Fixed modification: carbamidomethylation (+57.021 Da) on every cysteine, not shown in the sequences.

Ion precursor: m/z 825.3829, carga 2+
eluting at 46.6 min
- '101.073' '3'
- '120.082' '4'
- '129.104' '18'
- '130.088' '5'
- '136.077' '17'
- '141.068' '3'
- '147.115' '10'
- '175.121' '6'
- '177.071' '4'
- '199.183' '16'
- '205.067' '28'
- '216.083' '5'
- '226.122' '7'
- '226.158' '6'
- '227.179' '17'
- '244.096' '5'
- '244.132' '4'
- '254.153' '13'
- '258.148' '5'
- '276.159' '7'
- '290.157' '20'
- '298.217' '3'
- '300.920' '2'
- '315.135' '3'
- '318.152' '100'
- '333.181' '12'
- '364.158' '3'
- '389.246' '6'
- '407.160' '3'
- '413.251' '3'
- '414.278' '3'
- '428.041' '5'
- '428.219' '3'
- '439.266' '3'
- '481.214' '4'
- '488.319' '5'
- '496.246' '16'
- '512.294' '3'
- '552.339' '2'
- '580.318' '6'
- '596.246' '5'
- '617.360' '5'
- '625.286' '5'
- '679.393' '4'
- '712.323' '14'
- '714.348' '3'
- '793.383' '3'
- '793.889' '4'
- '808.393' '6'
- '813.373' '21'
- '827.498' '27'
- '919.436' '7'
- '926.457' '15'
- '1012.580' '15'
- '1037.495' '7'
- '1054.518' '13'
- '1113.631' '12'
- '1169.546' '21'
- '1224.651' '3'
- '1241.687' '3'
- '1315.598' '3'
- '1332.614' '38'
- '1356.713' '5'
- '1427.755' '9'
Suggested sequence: M[Oxidation]GIYDQLTSEYGEK (prob. 99%)
PTMs: oxidation on M1 | Precursor error: +13.4 ppm | Cleavages seen: 12 of 13 | Precursor neutral mass: 1648.751 Da
Peaks accounted for: 101.07 -> immonium Q; 129.10 -> y1-H2O; 130.09 -> y1-NH3; 136.08 -> immonium Y; 141.07 -> b2-CH4SO; 147.12 -> y1; 177.07 -> a2; 205.07 -> b2; 244.10 -> DQ internal; 254.15 -> b3-CH4SO; 258.15 -> y2-H2O; 276.16 -> y2; 290.16 -> a3; 318.15 -> b3; 333.18 -> y3; 407.16 -> YDQ internal; 481.21 -> b4; 496.25 -> y4; 596.25 -> b5; 625.29 -> y5; 712.32 -> y6; 714.35 -> y12-H2O++; 793.38 -> precursor-CH4SO++; 793.89 -> precursor-CH4SO++ isotope; 813.37 -> y7; 926.46 -> y8; 1037.50 -> y9-NH3; 1054.52 -> y9; 1169.55 -> y10; 1332.61 -> y11

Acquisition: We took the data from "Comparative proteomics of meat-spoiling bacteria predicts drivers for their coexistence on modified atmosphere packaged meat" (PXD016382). Experimental condition: material: bacterial cells; medium: meat simulation medium; time: exponential growth phase. The proteins were cleaved with trypsin. Spectra from Q Exactive HF-X, fragmentation method HCD.